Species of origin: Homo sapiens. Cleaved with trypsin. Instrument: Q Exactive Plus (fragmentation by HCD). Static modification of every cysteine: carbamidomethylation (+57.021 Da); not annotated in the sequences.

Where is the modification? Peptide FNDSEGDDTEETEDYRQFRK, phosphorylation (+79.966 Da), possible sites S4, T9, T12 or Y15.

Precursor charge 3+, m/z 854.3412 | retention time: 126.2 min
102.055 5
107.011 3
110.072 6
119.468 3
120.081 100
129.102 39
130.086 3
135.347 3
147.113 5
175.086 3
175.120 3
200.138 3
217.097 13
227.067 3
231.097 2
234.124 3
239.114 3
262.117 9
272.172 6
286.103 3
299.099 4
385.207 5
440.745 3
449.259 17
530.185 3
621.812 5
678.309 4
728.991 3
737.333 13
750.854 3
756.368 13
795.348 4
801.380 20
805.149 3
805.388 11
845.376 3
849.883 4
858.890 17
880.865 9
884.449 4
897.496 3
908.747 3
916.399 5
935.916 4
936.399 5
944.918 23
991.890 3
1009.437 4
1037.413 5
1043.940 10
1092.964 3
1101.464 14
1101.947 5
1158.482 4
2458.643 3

Agreement with y12²⁺ at 801.380, y13²⁺ at 858.890 and y15²⁺ at 944.918 is found for S4 but not for T9. The assignment to S4 agrees with y12²⁺ at 801.380, y13²⁺ at 858.890 and y15²⁺ at 944.918, while the assignment to T12 does not. A fit to y12²⁺ at 801.380, y13²⁺ at 858.890 and y15²⁺ at 944.918 is obtained with S4 and not with Y15. The modification resides on S4; written in full, FNDS(ph)EGDDTEETEDYRQFRK.

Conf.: 99%
Ions assigned: 120.081 [imm. F] | 129.102 [y1-H2O] | 944.918 [y15²⁺] | 801.380 [y12²⁺] | 858.890 [y13²⁺] | 449.259 [y6²⁺] | 1101.464 [y18-H3PO4²⁺] | 1043.940 [y17-H3PO4²⁺] | 262.117 [b2] | 916.399 [y14²⁺] | 147.113 [y1] | 621.812 [y9²⁺] | 936.399 [y15-NH3²⁺] | 102.055 [imm. E] | 849.883 [y13-H2O²⁺] | 1009.437 [y16²⁺] | 935.916 [y15-H2O²⁺] | 1158.482 [y19-H3PO4²⁺] | 897.496 [y6] | 234.124 [a2] | 750.854 [y11²⁺] | 130.086 [y1-NH3] | 440.745 [y6-NH3²⁺] | 231.097 [int TE]